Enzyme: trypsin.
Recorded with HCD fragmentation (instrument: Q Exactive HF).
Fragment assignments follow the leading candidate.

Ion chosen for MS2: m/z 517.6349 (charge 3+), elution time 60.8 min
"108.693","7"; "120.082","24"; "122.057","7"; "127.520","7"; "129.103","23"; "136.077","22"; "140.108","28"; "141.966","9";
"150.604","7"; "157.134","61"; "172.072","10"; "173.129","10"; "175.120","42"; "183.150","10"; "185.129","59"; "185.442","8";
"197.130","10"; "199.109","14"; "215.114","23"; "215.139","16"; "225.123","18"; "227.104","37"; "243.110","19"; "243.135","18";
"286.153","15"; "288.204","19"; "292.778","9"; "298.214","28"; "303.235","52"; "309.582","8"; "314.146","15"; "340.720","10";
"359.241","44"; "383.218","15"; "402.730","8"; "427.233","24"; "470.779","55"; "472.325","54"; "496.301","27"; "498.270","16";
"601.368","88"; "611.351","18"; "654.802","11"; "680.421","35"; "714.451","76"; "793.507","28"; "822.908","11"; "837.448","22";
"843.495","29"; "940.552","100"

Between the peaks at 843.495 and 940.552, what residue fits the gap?
That is a gap of 97.057, so it matches proline (P) (residue mass 97.053).

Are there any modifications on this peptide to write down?
No modification to report.

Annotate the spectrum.
175.120 is y1 +R, 288.204 is y2 +L, 359.241 is y3 +A, 472.325 is y4 +L, 601.368 is y5 +E, 714.451 is y6 +I, 843.495 is y7 +E, 940.552 is y8 +P, 470.779 is y8^2+, 185.129 is b2 +AL, 298.214 is b3 +I, 611.351 is b8, 837.448 is b10 +PE, 157.134 is a2, 172.072 is int GGG, 199.109 is int PE-CO, 215.139 is int EI-CO, 225.123 is int EI-H2O, 227.104 is int PE, 243.110 is int AGGG, 243.135 is int EI

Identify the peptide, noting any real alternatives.
ALIAGGGAPEIELALR
Confidence in the match: confident, 99%
Competing matches: none found